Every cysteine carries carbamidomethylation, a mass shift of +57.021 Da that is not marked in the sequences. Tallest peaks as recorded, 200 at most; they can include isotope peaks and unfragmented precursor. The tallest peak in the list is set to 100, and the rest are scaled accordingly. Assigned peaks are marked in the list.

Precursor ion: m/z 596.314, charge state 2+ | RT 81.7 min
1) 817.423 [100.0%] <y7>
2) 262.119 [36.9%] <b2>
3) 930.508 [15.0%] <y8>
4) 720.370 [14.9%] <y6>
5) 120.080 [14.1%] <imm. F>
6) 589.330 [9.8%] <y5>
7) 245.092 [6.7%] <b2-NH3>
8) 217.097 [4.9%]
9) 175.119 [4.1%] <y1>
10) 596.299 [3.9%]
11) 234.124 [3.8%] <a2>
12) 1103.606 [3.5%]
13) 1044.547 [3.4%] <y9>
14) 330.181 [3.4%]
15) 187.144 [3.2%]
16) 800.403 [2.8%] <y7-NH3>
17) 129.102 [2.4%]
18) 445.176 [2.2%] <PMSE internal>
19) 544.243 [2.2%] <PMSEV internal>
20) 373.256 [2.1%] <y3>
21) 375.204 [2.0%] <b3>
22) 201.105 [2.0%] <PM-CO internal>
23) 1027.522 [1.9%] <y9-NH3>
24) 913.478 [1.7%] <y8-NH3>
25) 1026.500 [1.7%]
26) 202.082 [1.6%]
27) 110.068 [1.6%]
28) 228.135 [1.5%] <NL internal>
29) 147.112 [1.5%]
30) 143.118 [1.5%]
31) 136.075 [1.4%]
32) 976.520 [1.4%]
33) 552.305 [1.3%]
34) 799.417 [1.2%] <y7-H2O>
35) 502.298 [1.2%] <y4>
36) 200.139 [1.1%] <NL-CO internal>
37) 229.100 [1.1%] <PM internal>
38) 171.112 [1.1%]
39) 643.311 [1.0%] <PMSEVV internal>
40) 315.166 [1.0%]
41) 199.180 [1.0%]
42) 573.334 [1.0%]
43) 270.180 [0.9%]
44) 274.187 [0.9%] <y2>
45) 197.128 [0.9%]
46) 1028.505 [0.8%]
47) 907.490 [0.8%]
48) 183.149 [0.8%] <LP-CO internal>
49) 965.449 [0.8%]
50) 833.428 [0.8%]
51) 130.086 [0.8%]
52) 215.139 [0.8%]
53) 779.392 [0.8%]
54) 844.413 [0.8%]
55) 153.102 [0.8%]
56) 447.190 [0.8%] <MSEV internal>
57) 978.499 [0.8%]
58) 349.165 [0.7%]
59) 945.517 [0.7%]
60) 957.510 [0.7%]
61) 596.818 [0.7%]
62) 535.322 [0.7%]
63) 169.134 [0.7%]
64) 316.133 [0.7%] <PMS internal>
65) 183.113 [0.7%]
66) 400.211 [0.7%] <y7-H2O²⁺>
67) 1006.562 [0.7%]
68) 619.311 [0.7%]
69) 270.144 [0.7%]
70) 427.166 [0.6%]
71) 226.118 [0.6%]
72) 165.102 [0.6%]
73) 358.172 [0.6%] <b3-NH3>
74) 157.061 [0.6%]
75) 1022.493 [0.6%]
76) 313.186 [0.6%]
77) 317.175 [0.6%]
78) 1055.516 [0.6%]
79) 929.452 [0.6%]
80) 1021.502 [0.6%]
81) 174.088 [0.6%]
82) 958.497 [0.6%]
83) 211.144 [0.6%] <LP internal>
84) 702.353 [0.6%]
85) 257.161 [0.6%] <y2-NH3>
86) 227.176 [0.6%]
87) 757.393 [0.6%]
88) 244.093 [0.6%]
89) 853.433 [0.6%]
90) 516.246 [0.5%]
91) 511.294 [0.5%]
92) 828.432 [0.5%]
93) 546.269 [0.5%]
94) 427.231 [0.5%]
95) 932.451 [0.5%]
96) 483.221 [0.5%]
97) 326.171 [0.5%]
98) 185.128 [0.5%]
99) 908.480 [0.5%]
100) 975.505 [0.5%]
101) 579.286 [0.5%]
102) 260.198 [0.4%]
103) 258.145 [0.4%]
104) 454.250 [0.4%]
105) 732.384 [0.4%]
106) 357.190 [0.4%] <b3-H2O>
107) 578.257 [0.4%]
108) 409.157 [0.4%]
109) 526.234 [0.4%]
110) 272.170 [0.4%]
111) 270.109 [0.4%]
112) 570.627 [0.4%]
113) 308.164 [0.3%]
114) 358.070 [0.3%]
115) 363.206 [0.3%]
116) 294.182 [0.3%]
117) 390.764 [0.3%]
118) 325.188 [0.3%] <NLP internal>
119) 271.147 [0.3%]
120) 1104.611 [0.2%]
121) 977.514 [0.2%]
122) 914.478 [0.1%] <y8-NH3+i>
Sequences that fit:
#1 FNLPMSEVVR (prob. 0.99)
Formula: C53H86N14O15S | Calculated mass: 1190.6118 Da | Explained intensity: 76% | Bonds covered: 9 of 9 | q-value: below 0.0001

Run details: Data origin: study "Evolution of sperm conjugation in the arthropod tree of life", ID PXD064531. The sample: organism: Cuerna striata; material: spermatostyles (pooled from several males); extract: SDS-PAGE gel slice, in-gel tryptic digest; fraction: gel slice 2. Digestion protease: trypsin. The spectra were recorded on Orbitrap Fusion Lumos.